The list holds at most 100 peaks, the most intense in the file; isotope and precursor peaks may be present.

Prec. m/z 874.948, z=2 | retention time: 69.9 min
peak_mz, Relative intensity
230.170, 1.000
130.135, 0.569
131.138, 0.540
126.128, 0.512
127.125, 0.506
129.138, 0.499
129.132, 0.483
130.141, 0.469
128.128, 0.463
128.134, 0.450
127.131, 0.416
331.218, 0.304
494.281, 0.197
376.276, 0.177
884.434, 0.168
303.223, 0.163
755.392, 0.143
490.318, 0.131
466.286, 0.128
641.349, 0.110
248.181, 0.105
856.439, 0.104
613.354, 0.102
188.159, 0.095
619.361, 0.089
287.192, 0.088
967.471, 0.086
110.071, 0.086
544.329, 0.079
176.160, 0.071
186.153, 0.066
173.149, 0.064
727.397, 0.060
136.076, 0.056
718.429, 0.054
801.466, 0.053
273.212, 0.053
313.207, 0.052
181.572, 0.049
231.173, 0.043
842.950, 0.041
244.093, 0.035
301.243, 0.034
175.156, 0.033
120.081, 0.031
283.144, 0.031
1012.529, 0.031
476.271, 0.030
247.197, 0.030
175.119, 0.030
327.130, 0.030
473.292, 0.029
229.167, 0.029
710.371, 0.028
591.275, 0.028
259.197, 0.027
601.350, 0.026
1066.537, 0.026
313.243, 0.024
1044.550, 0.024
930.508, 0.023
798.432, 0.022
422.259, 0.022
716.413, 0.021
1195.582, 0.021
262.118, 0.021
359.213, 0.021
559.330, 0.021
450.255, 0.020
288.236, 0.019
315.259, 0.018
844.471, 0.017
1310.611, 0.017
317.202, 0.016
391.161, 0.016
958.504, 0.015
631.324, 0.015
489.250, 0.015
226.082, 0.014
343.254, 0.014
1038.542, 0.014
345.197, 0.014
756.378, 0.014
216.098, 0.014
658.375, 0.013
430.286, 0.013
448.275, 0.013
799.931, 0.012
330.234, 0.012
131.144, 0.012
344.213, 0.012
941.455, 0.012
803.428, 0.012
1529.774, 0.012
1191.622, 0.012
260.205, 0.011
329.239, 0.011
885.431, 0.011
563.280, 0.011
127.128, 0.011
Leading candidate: (+229.16)-TYFNEM(+15.99)VENK(+229.16)
How sure: 0.99
Elemental formula: C72[13C]8H123N15[15N]2O24S | Theoretical neutral mass: 1747.8857 Da | Share of listed intensity explained: 83% | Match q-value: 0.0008 | From protein: Mast/stem cell growth factor receptor Kit (Kit, P05532)
Assigned peaks:
376.276,y1
490.318,y2
619.361,y3
718.429,y4
331.218,b1
494.281,b2
641.349,b3
755.392,b4
884.434,b5
473.292,y2-NH3
601.350,y3-H2O
801.466,y5-CH4SO
930.508,y6-CH4SO
1044.550,y7-CH4SO
1191.622,y8-CH4SO
476.271,b2-H2O
967.471,b6-CH4SO
1066.537,b7-CH4SO
1195.582,b8-CH4SO
303.223,a1
466.286,a2
613.354,a3
727.397,a4
856.439,a5
842.950,p-CH4SO++
391.161,int. FNE
120.081,imm(F)
136.076,imm(Y)
230.170,cleaved tag
126.128,reporter ion
127.125,reporter ion
127.128,reporter ion
127.131,reporter ion
128.128,reporter ion
128.134,reporter ion
129.132,reporter ion
129.138,reporter ion
130.135,reporter ion
130.141,reporter ion
131.138,reporter ion
131.144,reporter ion
231.173,cleaved tag iso1
885.431,b5 iso1

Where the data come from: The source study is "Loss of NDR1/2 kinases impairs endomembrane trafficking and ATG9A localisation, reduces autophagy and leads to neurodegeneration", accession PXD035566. In terms of species, the sample is from Mus musculus. Sample details: strain: C57BL/6J background; material: hippocampus; time: postnatal day 20; extract: total proteome (phospho-enrichment flow-through), high-pH reversed-phase fraction; tmt mix: 5 control and 5 Ndr1/2 double knockout hippocampi; fraction: high-pH fraction 4. Proteins were cut into peptides with trypsin. Instrument: Orbitrap Eclipse, HCD.